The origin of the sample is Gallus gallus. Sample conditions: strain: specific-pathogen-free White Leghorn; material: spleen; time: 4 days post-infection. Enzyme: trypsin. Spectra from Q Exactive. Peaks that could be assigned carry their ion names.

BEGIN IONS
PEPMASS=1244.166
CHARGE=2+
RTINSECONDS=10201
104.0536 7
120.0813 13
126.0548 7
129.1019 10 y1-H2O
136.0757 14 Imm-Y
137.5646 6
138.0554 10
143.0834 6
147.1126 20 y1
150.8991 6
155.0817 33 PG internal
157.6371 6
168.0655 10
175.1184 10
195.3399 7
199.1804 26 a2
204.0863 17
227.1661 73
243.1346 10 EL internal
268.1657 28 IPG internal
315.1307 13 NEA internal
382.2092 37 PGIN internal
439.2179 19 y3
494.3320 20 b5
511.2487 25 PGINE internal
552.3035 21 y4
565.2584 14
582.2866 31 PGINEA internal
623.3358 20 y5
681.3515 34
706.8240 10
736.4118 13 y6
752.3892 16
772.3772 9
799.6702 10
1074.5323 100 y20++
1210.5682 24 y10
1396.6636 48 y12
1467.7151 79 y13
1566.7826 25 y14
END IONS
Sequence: ILIPGINEAVASVTDEELAIYEK
Probability: 99%
Explained intensity: 69%; Measured neutral mass: 2486.317 Da; Order not shown by the fragments: P4-G5, I6-A9, S12-V13, T14-E17, Y21-E22